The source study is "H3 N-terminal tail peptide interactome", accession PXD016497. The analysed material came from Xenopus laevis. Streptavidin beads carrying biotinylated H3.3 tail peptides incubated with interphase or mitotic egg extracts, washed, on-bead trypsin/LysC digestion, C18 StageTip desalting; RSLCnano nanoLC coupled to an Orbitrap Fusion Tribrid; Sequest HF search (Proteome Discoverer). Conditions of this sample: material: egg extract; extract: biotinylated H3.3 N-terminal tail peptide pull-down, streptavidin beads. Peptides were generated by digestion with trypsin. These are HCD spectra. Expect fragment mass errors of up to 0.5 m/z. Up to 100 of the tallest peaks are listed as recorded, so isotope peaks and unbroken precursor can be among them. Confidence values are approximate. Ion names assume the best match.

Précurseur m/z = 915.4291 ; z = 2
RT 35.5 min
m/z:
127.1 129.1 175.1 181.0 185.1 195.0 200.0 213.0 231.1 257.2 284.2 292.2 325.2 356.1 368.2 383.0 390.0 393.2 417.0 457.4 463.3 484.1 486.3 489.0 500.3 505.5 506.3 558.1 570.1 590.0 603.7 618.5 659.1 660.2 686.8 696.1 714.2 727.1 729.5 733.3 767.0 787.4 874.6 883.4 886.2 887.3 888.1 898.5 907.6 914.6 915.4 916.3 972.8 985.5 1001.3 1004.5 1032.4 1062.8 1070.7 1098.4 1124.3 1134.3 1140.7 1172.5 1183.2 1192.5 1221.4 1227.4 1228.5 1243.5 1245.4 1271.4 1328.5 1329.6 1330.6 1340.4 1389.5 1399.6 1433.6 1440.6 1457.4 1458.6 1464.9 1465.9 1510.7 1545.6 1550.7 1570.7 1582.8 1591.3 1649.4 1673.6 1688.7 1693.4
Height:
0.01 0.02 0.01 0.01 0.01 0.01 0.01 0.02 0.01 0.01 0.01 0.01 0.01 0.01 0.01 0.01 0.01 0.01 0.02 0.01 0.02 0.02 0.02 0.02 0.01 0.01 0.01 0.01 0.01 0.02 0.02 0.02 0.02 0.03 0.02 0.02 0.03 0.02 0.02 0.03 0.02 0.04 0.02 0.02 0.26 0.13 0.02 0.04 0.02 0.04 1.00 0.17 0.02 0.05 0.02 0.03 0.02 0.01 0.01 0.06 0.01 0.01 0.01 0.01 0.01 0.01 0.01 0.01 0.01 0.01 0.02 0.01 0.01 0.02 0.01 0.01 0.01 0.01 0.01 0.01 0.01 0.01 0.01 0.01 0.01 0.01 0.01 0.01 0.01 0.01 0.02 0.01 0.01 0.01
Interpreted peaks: 175.1 [y1 +R], 417.0 [y4 +NGA], 660.2 [y6 +NE], 886.2 [y8 +PE], 985.5 [y9 +V], 1098.4 [y10 +L], 1227.4 [y11 +E], 1328.5 [y12 +T], 729.5 [y13 2+ +E], 1440.6 [y13-NH3], 484.1 [b5-H2O], 714.2 [b7-H2O], 1510.7 [b14-NH3], 887.3 [y8 isotope]
Top candidate: AATEETELVPENENGAR
Certainty: 0.99
Alternatives: none
Chemical formula: C74H120N22O32
Calculated monoisotopic mass: 1828.8439 Da
Cleavages seen: 9 of 16
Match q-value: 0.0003
Neutral mass: 1828.844 Da